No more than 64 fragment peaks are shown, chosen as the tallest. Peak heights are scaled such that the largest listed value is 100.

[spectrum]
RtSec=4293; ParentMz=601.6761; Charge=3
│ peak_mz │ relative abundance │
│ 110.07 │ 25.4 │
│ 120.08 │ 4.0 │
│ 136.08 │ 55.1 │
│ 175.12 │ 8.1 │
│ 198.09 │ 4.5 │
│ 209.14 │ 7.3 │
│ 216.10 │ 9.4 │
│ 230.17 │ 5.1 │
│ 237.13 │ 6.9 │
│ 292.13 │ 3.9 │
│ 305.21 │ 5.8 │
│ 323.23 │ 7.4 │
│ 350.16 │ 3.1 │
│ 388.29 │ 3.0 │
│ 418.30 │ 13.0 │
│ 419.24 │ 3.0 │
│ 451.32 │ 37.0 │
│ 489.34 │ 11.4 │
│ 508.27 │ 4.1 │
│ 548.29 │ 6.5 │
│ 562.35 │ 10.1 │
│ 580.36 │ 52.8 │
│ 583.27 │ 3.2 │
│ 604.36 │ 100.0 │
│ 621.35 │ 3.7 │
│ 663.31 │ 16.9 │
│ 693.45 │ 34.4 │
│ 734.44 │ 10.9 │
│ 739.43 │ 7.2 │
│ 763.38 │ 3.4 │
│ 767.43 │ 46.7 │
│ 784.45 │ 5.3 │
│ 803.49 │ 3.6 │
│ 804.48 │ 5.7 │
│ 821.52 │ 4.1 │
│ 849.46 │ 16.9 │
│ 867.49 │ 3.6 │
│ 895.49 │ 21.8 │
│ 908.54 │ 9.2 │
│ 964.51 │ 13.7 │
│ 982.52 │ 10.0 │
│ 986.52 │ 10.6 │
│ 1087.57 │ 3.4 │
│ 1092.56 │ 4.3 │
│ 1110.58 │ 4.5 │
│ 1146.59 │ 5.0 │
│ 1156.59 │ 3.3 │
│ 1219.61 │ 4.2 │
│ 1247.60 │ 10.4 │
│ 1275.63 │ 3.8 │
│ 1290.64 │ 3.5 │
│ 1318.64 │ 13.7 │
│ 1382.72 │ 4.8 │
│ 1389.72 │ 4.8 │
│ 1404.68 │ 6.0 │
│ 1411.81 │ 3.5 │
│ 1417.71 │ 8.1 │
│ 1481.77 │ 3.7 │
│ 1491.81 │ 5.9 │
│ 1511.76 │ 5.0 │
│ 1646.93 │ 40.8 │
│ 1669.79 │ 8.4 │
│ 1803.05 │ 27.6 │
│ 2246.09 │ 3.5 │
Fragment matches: 604.36 [b3] | 136.08 [imm. Y] | 580.36 [y2] | 767.43 [b4] | 451.32 [y1] | 693.45 [y3] | 895.49 [b5] | 964.51 [b6-H2O] | 418.30 [b1] | 489.34 [b2] | 562.35 [y2-H2O] | 982.52 [b6] | 216.10 [internal-QS] | 908.54 [y5] | 739.43 [a4] | 305.21 [tag ion] | 804.48 [y4-NH3] | 198.09 [internal-QS-H2O] | 1110.58 [b7] | 1092.56 [b7-H2O] | 292.13 [internal-YQ] | 867.49 [a5] | 803.49 [y4-H2O]
Potential peptides:
* [+304.2071]-LADYQSQLEK[+304.2071] [0.99]
Formula: C68[13C]14H133N15[15N]4O25; Monoisotopic mass: 1802.0071 Da; Precursor error: -0.4 ppm; Explained intensity: 59%; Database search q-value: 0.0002; Protein match: Utrophin (Utrn, G3V7L1); Residues: 1099-1108; Taxon: Rattus norvegicus

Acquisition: The sample analysed here came from Rattus norvegicus. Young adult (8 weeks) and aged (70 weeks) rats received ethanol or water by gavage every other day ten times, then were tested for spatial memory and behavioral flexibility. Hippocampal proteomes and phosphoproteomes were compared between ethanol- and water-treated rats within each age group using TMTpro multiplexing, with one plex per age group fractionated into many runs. The sample: material: hippocampus; time: young adult (8 weeks old at start); tmt mix: ethanol gavage and water gavage rats; fraction: 2. Proteolytic enzyme: trypsin. The mass spectrometer used for acquisition was Q Exactive HF.